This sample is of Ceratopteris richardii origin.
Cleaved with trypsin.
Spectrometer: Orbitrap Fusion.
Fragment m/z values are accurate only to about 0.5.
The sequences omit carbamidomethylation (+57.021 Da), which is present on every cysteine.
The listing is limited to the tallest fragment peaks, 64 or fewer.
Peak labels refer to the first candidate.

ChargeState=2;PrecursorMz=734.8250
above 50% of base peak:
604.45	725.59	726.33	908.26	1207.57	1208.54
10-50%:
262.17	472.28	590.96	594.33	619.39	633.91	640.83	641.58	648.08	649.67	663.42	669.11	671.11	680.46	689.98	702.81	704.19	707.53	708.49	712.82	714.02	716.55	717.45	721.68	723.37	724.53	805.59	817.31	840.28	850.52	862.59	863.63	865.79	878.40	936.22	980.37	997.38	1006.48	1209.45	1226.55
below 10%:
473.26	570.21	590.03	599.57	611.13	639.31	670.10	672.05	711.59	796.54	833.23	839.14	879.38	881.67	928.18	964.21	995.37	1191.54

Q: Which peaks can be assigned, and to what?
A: y(4) at 472.28 | y(5) +F at 619.39 | y(8) +NDF at 995.37 | y(10) +PD at 1207.57 | y(10)++ at 604.45 | b(2) +CT at 262.17 | b(8) at 997.38 | b(5)-H2O at 570.21 | b(7)-NH3 at 833.23 | b(8)-NH3 at 980.37 | b(10)-H2O at 1191.54 | precursor-H2O++ at 725.59 | y(4) M+1 at 473.26 | y(10) M+1 at 1208.54

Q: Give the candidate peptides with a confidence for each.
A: CTPDNDFFPDLK, 0.99

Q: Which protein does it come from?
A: Aminotransferase class I/classII large domain-containing protein (KP509_13G050800, A0A8T2TFE8), residues 265 to 276.

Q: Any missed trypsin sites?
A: No.